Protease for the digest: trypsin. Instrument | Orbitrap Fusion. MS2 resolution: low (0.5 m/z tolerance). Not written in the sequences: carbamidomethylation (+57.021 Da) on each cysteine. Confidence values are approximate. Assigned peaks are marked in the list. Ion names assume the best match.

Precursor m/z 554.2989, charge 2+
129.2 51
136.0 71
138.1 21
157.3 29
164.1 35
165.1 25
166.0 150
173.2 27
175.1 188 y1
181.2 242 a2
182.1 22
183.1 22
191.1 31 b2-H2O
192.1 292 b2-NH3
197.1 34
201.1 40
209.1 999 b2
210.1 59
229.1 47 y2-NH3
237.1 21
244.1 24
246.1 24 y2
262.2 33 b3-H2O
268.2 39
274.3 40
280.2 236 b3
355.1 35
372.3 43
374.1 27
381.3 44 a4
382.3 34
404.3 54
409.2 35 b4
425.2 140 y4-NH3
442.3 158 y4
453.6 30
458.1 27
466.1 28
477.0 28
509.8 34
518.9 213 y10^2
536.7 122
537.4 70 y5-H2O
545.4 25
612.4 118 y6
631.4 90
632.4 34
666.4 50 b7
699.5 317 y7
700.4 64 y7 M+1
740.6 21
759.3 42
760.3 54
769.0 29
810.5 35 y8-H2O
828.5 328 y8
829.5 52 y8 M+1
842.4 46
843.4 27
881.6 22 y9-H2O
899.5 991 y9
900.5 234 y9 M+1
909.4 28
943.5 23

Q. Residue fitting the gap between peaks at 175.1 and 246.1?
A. The match is alanine (A): gap 71.0, residue mass 71.0.

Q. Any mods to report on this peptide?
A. None.

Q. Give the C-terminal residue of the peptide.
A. Arginine (R)

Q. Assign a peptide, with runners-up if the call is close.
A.
1. AHAESGLPVAR: high

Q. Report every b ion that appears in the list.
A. b2, b3, b4 and b7.

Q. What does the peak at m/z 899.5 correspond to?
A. The signal at m/z 899.5 is annotated y9: the last 9 residues (AESGLPVAR), charge 1+.

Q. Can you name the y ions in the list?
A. y1, y2, y4, y6, y7, y8, y9 and y10.

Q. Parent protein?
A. 2,5-dioxovalerate dehydrogenase (MSMEG_6134, A0R5B7), residues 95 to 105; it is shared, with other genes numbering 1.